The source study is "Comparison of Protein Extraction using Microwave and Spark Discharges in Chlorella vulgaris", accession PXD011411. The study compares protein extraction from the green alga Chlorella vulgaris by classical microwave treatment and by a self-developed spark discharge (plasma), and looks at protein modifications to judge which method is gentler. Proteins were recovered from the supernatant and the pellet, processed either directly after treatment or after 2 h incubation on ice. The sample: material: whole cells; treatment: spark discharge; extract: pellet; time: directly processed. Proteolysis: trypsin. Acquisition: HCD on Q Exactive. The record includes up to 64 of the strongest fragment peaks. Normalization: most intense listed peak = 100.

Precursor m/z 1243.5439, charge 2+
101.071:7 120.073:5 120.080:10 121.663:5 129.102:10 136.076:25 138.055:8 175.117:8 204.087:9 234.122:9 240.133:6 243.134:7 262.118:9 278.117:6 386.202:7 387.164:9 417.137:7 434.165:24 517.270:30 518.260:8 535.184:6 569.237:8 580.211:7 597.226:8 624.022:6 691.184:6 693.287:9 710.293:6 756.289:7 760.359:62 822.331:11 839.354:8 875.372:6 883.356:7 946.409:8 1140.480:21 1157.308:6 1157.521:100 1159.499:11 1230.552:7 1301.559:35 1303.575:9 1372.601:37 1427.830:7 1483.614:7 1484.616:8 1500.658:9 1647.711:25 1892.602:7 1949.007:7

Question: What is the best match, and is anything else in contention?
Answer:
- NFGDYLEFQAGSPGGADGGENQQK (99%)

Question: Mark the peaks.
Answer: imm. Q = 101.071 | imm. F = 120.080 | y1-H2O = 129.102 | imm. Y = 136.076 | a2 = 234.122 | int LE = 243.134 | b2 = 262.118 | y3-NH3 = 386.202 | b4-NH3 = 417.137 | b4 = 434.165 | y4 = 517.270 | int LEFQ = 518.260 | b5 = 597.226 | b6-NH3 = 693.287 | y7 = 760.359 | b7-NH3 = 822.331 | b7 = 839.354 | y8 = 875.372 | y9 = 946.409 | y12-NH3 = 1140.480 | y12 = 1157.521 | y14 = 1301.559 | y15 = 1372.601 | y16-NH3 = 1483.614 | y16-NH3 iso1 = 1484.616 | y16 = 1500.658 | y17 = 1647.711

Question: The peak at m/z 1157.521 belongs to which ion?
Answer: The ion at m/z 1157.521 is y12, corresponding to the last 12 residues (PGGADGGENQQK), charge 1+.

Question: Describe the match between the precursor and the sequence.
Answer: The calculated m/z equals 1243.5464; accordingly, the error equals -2.0 ppm.

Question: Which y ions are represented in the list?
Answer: y4, y7, y8, y9, y12, y14, y15, y16 and y17.